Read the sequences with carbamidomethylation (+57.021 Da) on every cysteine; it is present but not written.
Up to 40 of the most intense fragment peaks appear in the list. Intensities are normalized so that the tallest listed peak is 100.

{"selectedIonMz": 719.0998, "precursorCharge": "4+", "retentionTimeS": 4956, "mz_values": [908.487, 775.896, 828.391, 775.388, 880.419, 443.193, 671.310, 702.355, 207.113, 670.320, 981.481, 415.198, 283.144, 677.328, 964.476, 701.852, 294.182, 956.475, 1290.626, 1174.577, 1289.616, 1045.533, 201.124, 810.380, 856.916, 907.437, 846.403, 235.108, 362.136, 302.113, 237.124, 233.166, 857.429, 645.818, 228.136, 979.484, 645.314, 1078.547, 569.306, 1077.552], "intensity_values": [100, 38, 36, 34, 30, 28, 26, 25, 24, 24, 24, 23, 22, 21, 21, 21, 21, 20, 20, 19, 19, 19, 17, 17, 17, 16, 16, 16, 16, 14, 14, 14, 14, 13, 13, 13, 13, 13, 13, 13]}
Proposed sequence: QPSFLDASVDTYFIDEHPELFQFK
ID confidence: 90%
Alternative assignments: -
Formula: C135H189N29O41 | Mass error: +3.7 ppm | Explained intensity: 64% | Cleavages seen: 11 of 23 | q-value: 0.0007 | Precursor neutral mass: 2872.370 Da | Residues whose order the peaks leave open: Q1-S8, V9-D10, P18-L20, F21-Q22, F23-K24
Labelled peaks: y2+ (294.182), y4+ (569.306), y7+ (908.487), y8+ (1045.533), y9+ (1174.577), y10+ (1289.616), y10++ (645.314), y11++ (701.852), y12++ (775.388), y13++ (856.916), y14++ (907.437), b8+ (846.403), b4-NH3+ (443.193), b6-H2O+ (670.320), b6-NH3+ (671.310), b8-H2O+ (828.391), internal-SF-CO (207.113), internal-SF (235.108), y10++ iso1 (645.818), y11++ iso1 (702.355), y12++ iso1 (775.896), y10+ iso1 (1290.626)

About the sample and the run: Peptides were generated by digestion with trypsin. MS/MS fragmentation: HCD.